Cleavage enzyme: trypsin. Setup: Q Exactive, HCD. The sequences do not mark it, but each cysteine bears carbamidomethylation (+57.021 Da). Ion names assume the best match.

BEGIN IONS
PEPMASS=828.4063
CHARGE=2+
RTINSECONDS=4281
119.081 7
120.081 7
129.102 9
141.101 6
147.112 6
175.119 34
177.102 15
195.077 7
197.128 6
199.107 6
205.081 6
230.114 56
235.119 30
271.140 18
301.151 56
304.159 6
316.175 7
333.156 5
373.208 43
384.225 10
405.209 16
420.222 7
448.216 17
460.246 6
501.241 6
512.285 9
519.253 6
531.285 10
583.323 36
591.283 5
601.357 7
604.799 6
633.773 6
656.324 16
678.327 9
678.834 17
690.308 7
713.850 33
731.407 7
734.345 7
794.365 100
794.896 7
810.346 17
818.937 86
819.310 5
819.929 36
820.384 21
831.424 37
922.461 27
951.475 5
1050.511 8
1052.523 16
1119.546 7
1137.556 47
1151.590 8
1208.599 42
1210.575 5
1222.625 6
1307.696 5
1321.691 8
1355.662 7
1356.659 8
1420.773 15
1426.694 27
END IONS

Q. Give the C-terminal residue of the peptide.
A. R (arginine).

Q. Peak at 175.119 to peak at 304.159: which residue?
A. With a residue mass of 129.043, glutamate (E) matches the gap of 129.040.

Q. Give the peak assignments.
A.
175.12	y1+ +R
304.16	y2+ +E
405.21	y3+ +T
794.37	y6+ +PYE
922.46	y7+ +K
1050.51	y8+ +Q
1137.56	y9+ +S
1208.60	y10+ +A
604.80	y10++
1355.66	y11+ +F
678.33	y11++
1426.69	y12+ +A
713.85	y12++
230.11	b2+ +TQ
301.15	b3+ +A
448.22	b4+ +F
519.25	b5+ +A
734.35	b7+ +SQ
1119.55	y9-H2O+
501.24	b5-H2O+
420.22	a4+
120.08	imm. F
1356.66	y11+ iso1

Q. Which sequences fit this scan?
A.
1. TQAFASQKPYETER (very strong)

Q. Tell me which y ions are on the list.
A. y1, y2, y3, y6, y7, y8, y9, y10, y11 and y12.

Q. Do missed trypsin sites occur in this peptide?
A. Zero missed sites.